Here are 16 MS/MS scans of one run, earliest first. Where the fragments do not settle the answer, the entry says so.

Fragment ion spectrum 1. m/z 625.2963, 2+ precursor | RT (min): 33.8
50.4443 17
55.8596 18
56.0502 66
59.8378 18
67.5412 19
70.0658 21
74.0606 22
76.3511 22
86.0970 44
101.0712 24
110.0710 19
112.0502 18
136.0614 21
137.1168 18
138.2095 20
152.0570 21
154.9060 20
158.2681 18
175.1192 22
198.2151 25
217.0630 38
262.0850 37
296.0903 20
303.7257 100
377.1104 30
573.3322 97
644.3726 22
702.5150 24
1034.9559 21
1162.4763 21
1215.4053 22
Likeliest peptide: M[+15.9949]NDQTAPTLSR
Chance of being right: 0.99
Other candidates: none close
Chemical formula: C49H84N16O20S
Bonds covered: 5 of 10
Measured neutral mass: 1248.578 Da
What each peak is:
| m/z | ion |
|---|---|
| 175.12 | y1 |
| 573.33 | y5 |
| 644.37 | y6 |
| 262.09 | b2 |
| 377.11 | b3 |
| 70.07 | immonium P |
| 74.06 | immonium T |
| 86.10 | immonium L/I |
| 101.07 | immonium Q |

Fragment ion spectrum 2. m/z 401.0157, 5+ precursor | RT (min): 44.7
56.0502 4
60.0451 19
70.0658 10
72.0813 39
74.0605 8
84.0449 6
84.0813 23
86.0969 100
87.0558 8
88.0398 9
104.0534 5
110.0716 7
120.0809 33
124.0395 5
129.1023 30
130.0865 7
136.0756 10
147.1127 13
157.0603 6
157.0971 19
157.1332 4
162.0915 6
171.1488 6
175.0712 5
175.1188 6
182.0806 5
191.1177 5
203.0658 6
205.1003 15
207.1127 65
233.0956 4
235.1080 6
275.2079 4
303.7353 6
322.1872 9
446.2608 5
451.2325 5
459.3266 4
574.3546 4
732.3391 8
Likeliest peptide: LSDDDKKPTQDALDALKK
Chance of being right: 0.60
Other candidates: none close
Measured neutral mass: 2000.042 Da
What each peak is:
| m/z | ion |
|---|---|
| 147.11 | y1 |
| 74.06 | y1++ |
| 275.21 | y2 |
| 459.33 | y4 |
| 574.35 | y5 |
| 129.10 | y1-H2O |
| 130.09 | y1-NH3 |
| 60.05 | immonium S |
| 70.07 | immonium P |
| 84.04 | immonium Q-NH3 |
| 84.08 | immonium K-NH3 |
| 86.10 | immonium L/I |
| 88.04 | immonium D |

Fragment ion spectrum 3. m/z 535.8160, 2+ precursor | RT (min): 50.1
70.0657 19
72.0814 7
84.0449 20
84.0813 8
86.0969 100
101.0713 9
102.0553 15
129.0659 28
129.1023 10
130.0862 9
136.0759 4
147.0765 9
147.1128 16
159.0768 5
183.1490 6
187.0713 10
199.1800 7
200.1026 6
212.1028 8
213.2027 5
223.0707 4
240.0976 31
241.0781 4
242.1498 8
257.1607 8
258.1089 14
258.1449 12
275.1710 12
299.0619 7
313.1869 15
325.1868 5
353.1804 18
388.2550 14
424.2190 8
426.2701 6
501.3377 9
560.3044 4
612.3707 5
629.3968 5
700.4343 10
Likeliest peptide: EQLAQILQK
Chance of being right: 0.99
Other candidates: none close
Chemical formula: C47H83N13O15
Bonds covered: 7 of 8
Measured neutral mass: 1069.617 Da
What each peak is:
| m/z | ion |
|---|---|
| 147.11 | y1 |
| 275.17 | y2 |
| 388.26 | y3 |
| 501.34 | y4 |
| 629.40 | y5 |
| 700.43 | y6 |
| 258.11 | b2 |
| 129.10 | y1-H2O |
| 130.09 | y1-NH3 |
| 257.16 | y2-H2O |
| 258.14 | y2-NH3 |
| 612.37 | y5-NH3 |
| 240.10 | b2-H2O |
| 353.18 | b3-H2O |
| 424.22 | b4-H2O |
| 102.06 | a1 |
| 200.10 | internal-AQ |
| 242.15 | internal-QL |
| 313.19 | internal-QLA |
| 426.27 | internal-LAQI |
| 84.04 | immonium E-H2O |
| 84.08 | immonium K-NH3 |
| 86.10 | immonium L/I |
| 101.07 | immonium Q |

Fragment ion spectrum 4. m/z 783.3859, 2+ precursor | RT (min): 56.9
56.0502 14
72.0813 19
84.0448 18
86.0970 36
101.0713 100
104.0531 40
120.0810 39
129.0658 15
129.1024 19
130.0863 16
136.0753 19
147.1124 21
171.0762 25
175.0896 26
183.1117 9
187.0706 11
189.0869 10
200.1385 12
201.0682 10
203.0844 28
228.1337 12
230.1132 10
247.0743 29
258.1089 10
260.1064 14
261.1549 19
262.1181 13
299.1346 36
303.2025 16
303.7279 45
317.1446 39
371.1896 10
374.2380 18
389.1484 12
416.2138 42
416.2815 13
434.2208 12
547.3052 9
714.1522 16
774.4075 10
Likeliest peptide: MAGELSEGMILSAEK
Chance of being right: 0.90
Other candidates: none close
Chemical formula: C65H112N16O24S2
Bonds covered: 6 of 14
Measured neutral mass: 1564.757 Da
What each peak is:
| m/z | ion |
|---|---|
| 147.11 | y1 |
| 434.22 | y4 |
| 547.31 | y5 |
| 203.08 | b2 |
| 260.11 | b3 |
| 389.15 | b4 |
| 129.10 | y1-H2O |
| 130.09 | y1-NH3 |
| 416.21 | y4-H2O |
| 774.41 | y7-NH3 |
| 175.09 | a2 |
| 258.11 | internal-AGE |
| 371.19 | internal-AGEL |
| 84.04 | immonium E-H2O |
| 86.10 | immonium L/I |
| 104.05 | immonium M |

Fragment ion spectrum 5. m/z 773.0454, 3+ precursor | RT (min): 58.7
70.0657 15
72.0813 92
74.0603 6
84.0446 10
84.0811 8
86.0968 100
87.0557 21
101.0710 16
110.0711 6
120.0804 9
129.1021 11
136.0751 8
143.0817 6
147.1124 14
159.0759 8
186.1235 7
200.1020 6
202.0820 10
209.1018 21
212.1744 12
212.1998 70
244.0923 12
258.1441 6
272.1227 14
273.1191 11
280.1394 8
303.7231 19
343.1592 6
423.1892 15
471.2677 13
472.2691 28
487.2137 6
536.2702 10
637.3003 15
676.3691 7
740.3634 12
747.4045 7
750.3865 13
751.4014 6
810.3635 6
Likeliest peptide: AHASNVGIASNVDQAAAGFLM[+15.9949]EK
Chance of being right: 0.90
Other candidates: none close
Chemical formula: C98H157N29O34S
Bonds covered: 8 of 22
Measured neutral mass: 2316.114 Da
What each peak is:
| m/z | ion |
|---|---|
| 147.11 | y1 |
| 74.06 | y1++ |
| 423.19 | y3 |
| 536.27 | y4 |
| 740.36 | y6 |
| 209.10 | b2 |
| 280.14 | b3 |
| 637.30 | b7 |
| 750.39 | b8 |
| 129.10 | y1-H2O |
| 258.14 | y2-H2O |
| 747.40 | y7-CH4SO |
| 143.08 | internal-AA |
| 159.08 | internal-AS |
| 200.10 | internal-QA |
| 202.08 | internal-SN |
| 244.09 | internal-DQ |
| 273.12 | internal-ASN |
| 343.16 | internal-VDQ |
| 72.08 | immonium V |
| 84.04 | immonium E-H2O |
| 84.08 | immonium K-NH3 |
| 86.10 | immonium L/I |
| 87.06 | immonium N |
| 101.07 | immonium Q |
| 110.07 | immonium H |
| 120.08 | immonium F |

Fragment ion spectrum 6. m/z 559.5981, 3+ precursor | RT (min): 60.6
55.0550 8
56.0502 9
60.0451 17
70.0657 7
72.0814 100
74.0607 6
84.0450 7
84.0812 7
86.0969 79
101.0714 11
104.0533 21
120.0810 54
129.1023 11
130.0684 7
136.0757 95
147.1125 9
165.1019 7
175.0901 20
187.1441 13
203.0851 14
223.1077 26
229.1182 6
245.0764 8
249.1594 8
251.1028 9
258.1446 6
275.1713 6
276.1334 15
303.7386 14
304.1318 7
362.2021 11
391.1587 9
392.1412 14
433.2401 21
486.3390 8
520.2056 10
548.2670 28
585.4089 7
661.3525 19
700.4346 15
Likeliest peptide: FQDEFVSYLDASQK
Chance of being right: 0.99
Other candidates: none close
Chemical formula: C76H109N17O26
Bonds covered: 9 of 13
Measured neutral mass: 1675.772 Da
What each peak is:
| m/z | ion |
|---|---|
| 147.11 | y1 |
| 74.06 | y1++ |
| 275.17 | y2 |
| 362.20 | y3 |
| 433.24 | y4 |
| 548.27 | y5 |
| 661.35 | y6 |
| 276.13 | b2 |
| 391.16 | b3 |
| 520.21 | b4 |
| 129.10 | y1-H2O |
| 258.14 | y2-NH3 |
| 223.11 | internal-SY-CO |
| 229.12 | internal-LD |
| 245.08 | internal-DE |
| 251.10 | internal-SY |
| 60.05 | immonium S |
| 72.08 | immonium V |
| 84.05 | immonium E-H2O |
| 84.08 | immonium K-NH3 |
| 86.10 | immonium L/I |
| 101.07 | immonium Q |
| 120.08 | immonium F |
| 136.08 | immonium Y |
Likely also present: MATIDVLVVR, charge 2, m/z 558.83; its peaks: b2 203.09, b3 304.13, y4 486.34, y5 585.41, y6 700.43

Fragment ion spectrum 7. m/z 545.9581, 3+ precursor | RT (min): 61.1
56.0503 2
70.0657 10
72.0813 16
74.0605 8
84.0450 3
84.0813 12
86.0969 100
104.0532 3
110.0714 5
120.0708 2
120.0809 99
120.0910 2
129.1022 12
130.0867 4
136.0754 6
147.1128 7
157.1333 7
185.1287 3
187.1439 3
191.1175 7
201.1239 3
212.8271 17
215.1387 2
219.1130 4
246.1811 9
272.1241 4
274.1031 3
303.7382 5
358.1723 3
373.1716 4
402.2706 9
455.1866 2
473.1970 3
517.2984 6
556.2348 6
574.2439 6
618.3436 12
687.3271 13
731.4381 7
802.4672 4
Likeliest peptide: KGGDDTLFALTDGVVK
Chance of being right: 0.99
Other candidates: none close
Chemical formula: C72H118N18O25
Bonds covered: 11 of 15
Measured neutral mass: 1634.852 Da
What each peak is:
| m/z | ion |
|---|---|
| 147.11 | y1 |
| 74.06 | y1++ |
| 246.18 | y2 |
| 402.27 | y4 |
| 517.30 | y5 |
| 618.34 | y6 |
| 731.44 | y7 |
| 802.47 | y8 |
| 358.17 | b4 |
| 473.20 | b5 |
| 574.24 | b6 |
| 687.33 | b7 |
| 129.10 | y1-H2O |
| 130.09 | y1-NH3 |
| 455.19 | b5-H2O |
| 556.23 | b6-H2O |
| 157.13 | internal-AL-CO |
| 185.13 | internal-AL |
| 187.14 | internal-TL-CO |
| 191.12 | internal-FA-CO |
| 215.14 | internal-TL |
| 219.11 | internal-FA |
| 272.12 | internal-DGV |
| 274.10 | internal-TDG |
| 373.17 | internal-TDGV |
| 72.08 | immonium V |
| 84.08 | immonium K-NH3 |
| 86.10 | immonium L/I |
| 120.08 | immonium F |

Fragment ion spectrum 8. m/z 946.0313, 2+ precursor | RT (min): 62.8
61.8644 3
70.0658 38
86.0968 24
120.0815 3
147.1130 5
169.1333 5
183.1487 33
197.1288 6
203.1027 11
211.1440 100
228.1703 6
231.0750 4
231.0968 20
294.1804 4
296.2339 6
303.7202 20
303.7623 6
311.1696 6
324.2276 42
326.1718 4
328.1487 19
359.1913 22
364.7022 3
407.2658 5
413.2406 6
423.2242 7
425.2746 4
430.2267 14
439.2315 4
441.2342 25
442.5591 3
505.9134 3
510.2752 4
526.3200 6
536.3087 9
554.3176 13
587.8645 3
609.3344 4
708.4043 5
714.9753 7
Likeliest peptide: TEPLLPVNQAVVSIAPDK
Chance of being right: 0.90
Other candidates: none close
Chemical formula: C85H143N21O27
Bonds covered: 7 of 17
Measured neutral mass: 1890.048 Da
What each peak is:
| m/z | ion |
|---|---|
| 147.11 | y1 |
| 359.19 | y3 |
| 430.23 | y4 |
| 231.10 | b2 |
| 328.15 | b3 |
| 441.23 | b4 |
| 554.32 | b5 |
| 423.22 | b4-H2O |
| 536.31 | b5-H2O |
| 203.10 | a2 |
| 413.24 | a4 |
| 526.32 | a5 |
| 169.13 | internal-PV-CO |
| 183.15 | internal-PL-CO |
| 197.13 | internal-PV |
| 211.14 | internal-PL |
| 311.17 | internal-PVN |
| 324.23 | internal-PLL |
| 439.23 | internal-PVNQ |
| 609.33 | internal-PVNQAV |
| 70.07 | immonium P |
| 86.10 | immonium L/I |

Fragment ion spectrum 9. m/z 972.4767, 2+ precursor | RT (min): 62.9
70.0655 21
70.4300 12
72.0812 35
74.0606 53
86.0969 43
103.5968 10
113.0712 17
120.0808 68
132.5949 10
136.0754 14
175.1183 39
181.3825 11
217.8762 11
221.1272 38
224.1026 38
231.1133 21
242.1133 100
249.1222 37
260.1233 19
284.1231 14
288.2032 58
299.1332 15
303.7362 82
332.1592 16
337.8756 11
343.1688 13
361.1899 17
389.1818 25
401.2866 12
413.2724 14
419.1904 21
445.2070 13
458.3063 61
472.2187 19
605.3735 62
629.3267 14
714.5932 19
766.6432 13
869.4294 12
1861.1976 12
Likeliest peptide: ASTFTGSASDNNSVFGILR
Chance of being right: 0.90
Other candidates: none close
Chemical formula: C83H130N24O30
Bonds covered: 6 of 18
Measured neutral mass: 1942.939 Da
What each peak is:
| m/z | ion |
|---|---|
| 175.12 | y1 |
| 288.20 | y2 |
| 401.29 | y3 |
| 458.31 | y4 |
| 605.37 | y5 |
| 260.12 | b3 |
| 242.11 | b3-H2O |
| 389.18 | b4-H2O |
| 221.13 | internal-TF-CO |
| 231.11 | internal-TF-H2O |
| 249.12 | internal-TF |
| 72.08 | immonium V |
| 74.06 | immonium T |
| 86.10 | immonium L/I |
| 120.08 | immonium F |

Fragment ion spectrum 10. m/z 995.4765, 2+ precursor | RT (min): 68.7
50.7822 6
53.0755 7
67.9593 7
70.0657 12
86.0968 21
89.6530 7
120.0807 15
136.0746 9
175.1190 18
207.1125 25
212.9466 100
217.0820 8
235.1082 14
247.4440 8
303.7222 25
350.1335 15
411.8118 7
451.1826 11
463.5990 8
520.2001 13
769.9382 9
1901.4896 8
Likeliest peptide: SFDTSMGFTPLAGVTMATR
Chance of being right: 0.60
Other candidates: none close
Measured neutral mass: 1988.938 Da
What each peak is:
| m/z | ion |
|---|---|
| 175.12 | y1 |
| 235.11 | b2 |
| 350.13 | b3 |
| 451.18 | b4 |
| 520.20 | b5-H2O |
| 207.11 | a2 |
| 217.08 | internal-DT |
| 70.07 | immonium P |
| 86.10 | immonium L/I |
| 120.08 | immonium F |

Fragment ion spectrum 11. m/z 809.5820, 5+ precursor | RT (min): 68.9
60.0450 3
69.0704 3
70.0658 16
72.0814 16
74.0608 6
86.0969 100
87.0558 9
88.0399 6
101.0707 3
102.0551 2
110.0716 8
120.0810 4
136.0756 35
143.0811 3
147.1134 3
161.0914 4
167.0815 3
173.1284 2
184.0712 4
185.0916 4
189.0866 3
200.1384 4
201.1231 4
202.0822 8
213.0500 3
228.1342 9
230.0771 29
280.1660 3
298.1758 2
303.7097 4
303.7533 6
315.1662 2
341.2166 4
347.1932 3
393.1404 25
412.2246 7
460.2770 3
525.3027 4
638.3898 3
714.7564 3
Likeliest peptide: NDYPSLNLISTSTAFQQDHNGYTHQDPGMLTHLAEK
Chance of being right: 0.60
Other candidates: none close
Measured neutral mass: 4042.874 Da
What each peak is:
| m/z | ion |
|---|---|
| 147.11 | y1 |
| 74.06 | y1++ |
| 347.19 | y3 |
| 460.28 | y4 |
| 230.08 | b2 |
| 393.14 | b3 |
| 213.05 | b2-NH3 |
| 87.06 | a1 |
| 202.08 | a2 |
| 161.09 | internal-ST-CO |
| 167.08 | internal-PS-H2O |
| 173.13 | internal-SL-CO |
| 185.09 | internal-PS |
| 189.09 | internal-ST |
| 200.14 | internal-LN-CO |
| 201.12 | internal-SL |
| 228.13 | internal-LN |
| 280.17 | internal-PSL-H2O |
| 298.18 | internal-PSL |
| 315.17 | internal-SLN |
| 341.22 | internal-LNL |
| 525.30 | internal-PSLNL |
| 638.39 | internal-PSLNLI |
| 60.05 | immonium S |
| 70.07 | immonium P |
| 86.10 | immonium L/I |
| 88.04 | immonium D |
| 101.07 | immonium Q |
| 102.06 | immonium E |
| 110.07 | immonium H |
| 120.08 | immonium F |
| 136.08 | immonium Y |

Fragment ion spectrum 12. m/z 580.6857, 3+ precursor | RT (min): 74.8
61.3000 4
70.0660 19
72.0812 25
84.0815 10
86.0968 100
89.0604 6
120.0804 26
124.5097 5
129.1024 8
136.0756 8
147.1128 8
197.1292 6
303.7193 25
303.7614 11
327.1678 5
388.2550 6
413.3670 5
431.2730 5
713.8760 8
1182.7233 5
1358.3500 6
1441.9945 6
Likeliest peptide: LGFILGPTALIQQIQK
Chance of being right: 0.60
Other candidates: none close
Measured neutral mass: 1739.035 Da
What each peak is:
| m/z | ion |
|---|---|
| 147.11 | y1 |
| 388.26 | y3 |
| 431.27 | b4 |
| 129.10 | y1-H2O |
| 327.17 | internal-GPTA |
| 70.07 | immonium P |
| 84.08 | immonium K-NH3 |
| 86.10 | immonium L/I |
| 120.08 | immonium F |

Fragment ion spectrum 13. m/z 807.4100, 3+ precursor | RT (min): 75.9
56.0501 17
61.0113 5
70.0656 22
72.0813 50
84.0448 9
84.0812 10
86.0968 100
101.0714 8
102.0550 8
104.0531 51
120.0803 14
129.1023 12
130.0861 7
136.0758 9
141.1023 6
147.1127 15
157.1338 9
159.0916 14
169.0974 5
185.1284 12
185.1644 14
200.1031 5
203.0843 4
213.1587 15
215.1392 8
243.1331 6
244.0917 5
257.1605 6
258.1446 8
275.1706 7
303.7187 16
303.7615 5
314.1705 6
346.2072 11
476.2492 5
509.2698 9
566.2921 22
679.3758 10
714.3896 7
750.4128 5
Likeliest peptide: LVAGDSQNLADAMAALEALGYAQK
Chance of being right: 0.90
Other candidates: none close
Chemical formula: C104H170N28O36S
Bonds covered: 8 of 23
Measured neutral mass: 2419.208 Da
What each peak is:
| m/z | ion |
|---|---|
| 147.11 | y1 |
| 275.17 | y2 |
| 346.21 | y3 |
| 509.27 | y4 |
| 566.29 | y5 |
| 679.38 | y6 |
| 750.41 | y7 |
| 213.16 | b2 |
| 129.10 | y1-H2O |
| 130.09 | y1-NH3 |
| 257.16 | y2-H2O |
| 258.14 | y2-NH3 |
| 185.16 | a2 |
| 157.13 | internal-LA-CO |
| 185.13 | internal-LA |
| 200.10 | internal-AQ |
| 203.08 | internal-AM |
| 215.14 | internal-LE-CO |
| 243.13 | internal-LE |
| 244.09 | internal-AGD |
| 314.17 | internal-ALE |
| 72.08 | immonium V |
| 84.04 | immonium E-H2O |
| 84.08 | immonium K-NH3 |
| 86.10 | immonium L/I |
| 101.07 | immonium Q |
| 102.06 | immonium E |
| 104.05 | immonium M |
| 136.08 | immonium Y |

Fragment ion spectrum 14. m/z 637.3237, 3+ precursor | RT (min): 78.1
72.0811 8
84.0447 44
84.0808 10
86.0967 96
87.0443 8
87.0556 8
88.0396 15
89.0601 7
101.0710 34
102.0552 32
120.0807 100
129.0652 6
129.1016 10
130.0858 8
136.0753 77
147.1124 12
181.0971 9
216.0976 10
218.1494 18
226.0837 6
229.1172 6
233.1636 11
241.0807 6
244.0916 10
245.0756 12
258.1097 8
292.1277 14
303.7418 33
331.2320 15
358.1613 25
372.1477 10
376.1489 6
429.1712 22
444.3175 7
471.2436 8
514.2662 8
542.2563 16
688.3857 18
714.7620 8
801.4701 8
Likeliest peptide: NEQGIYQEFIDELLAK
Chance of being right: 0.99
Other candidates: none close
Chemical formula: C86H132N20O29
Bonds covered: 10 of 15
Measured neutral mass: 1908.949 Da
What each peak is:
| m/z | ion |
|---|---|
| 147.11 | y1 |
| 218.15 | y2 |
| 331.23 | y3 |
| 444.32 | y4 |
| 688.39 | y6 |
| 801.47 | y7 |
| 244.09 | b2 |
| 372.15 | b3 |
| 429.17 | b4 |
| 542.26 | b5 |
| 129.10 | y1-H2O |
| 130.09 | y1-NH3 |
| 226.08 | b2-H2O |
| 87.06 | a1 |
| 216.10 | a2 |
| 229.12 | internal-ID |
| 245.08 | internal-DE |
| 258.11 | internal-EQ |
| 292.13 | internal-YQ |
| 358.16 | internal-IDE |
| 471.24 | internal-IDEL |
| 84.04 | immonium E-H2O |
| 84.08 | immonium K-NH3 |
| 86.10 | immonium L/I |
| 88.04 | immonium D |
| 101.07 | immonium Q |
| 102.06 | immonium E |
| 120.08 | immonium F |
| 136.08 | immonium Y |

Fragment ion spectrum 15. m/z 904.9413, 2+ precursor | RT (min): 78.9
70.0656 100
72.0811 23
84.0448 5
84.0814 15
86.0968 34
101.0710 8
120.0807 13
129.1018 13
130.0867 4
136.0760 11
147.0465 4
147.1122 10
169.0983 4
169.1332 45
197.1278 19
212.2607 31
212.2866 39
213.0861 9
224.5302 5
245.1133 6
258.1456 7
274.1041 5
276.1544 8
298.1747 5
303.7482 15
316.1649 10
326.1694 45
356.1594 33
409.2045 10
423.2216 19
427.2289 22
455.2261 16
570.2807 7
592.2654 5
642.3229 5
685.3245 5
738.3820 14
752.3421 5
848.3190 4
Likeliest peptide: [-17.0265]-QFPVETSADLPAFFEK
Chance of being right: 0.90
Other candidates: none close
Chemical formula: C86H121N17O26
Bonds covered: 7 of 15
Measured neutral mass: 1807.868 Da
What each peak is:
| m/z | ion |
|---|---|
| 147.11 | y1 |
| 276.15 | y2 |
| 423.22 | y3 |
| 738.38 | y6 |
| 356.16 | b3 |
| 455.23 | b4 |
| 685.32 | b6 |
| 129.10 | y1-H2O |
| 130.09 | y1-NH3 |
| 258.15 | y2-H2O |
| 84.04 | a1 |
| 427.23 | a4 |
| 169.10 | internal-PA |
| 169.13 | internal-PV-CO |
| 197.13 | internal-PV |
| 274.10 | internal-SAD |
| 316.16 | internal-PAF |
| 326.17 | internal-PVE |
| 70.07 | immonium P |
| 72.08 | immonium V |
| 84.08 | immonium K-NH3 |
| 86.10 | immonium L/I |
| 101.07 | immonium Q |
| 120.08 | immonium F |

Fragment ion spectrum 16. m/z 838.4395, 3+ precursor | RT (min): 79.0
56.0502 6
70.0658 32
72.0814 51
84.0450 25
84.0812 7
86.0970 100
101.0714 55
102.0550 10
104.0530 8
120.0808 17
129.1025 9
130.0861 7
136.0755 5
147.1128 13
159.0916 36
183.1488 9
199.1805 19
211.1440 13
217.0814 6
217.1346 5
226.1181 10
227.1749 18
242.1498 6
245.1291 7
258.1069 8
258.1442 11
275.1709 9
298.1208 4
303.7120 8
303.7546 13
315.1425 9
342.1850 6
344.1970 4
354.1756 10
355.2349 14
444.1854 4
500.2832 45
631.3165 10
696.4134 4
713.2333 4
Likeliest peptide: LLQPIMPFVSEAIWQEMPQQK
Chance of being right: 0.90
Other candidates: none close
Chemical formula: C116H181N27O31S2
Bonds covered: 7 of 20
Measured neutral mass: 2512.297 Da
What each peak is:
| m/z | ion |
|---|---|
| 147.11 | y1 |
| 275.17 | y2 |
| 500.28 | y4 |
| 631.32 | y5 |
| 227.17 | b2 |
| 355.23 | b3 |
| 696.41 | b6 |
| 129.10 | y1-H2O |
| 130.09 | y1-NH3 |
| 258.14 | y2-NH3 |
| 199.18 | a2 |
| 183.15 | internal-PI-CO |
| 211.14 | internal-PI |
| 217.08 | internal-SE |
| 217.13 | internal-PF-CO |
| 226.12 | internal-QP |
| 242.15 | internal-LQ |
| 245.13 | internal-PF |
| 258.11 | internal-QE |
| 315.14 | internal-WQ |
| 342.19 | internal-PIM |
| 344.20 | internal-PFV |
| 354.18 | internal-PQQ |
| 444.19 | internal-WQE |
| 70.07 | immonium P |
| 72.08 | immonium V |
| 84.05 | immonium E-H2O |
| 84.08 | immonium K-NH3 |
| 86.10 | immonium L/I |
| 101.07 | immonium Q |
| 102.06 | immonium E |
| 104.05 | immonium M |
| 120.08 | immonium F |
| 159.09 | immonium W |

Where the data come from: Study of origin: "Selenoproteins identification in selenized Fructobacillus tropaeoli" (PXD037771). Origin (species): Fructobacillus tropaeoli. Sample details: strain: CRL 2034; material: cell-free extract; medium: MRSf; time: 24 h growth; extract: size-exclusion chromatography selenium peak fraction, trypsin digest. Proteins were digested with trypsin. Tandem mass spectra were obtained on Q Exactive HF by means of HCD fragmentation.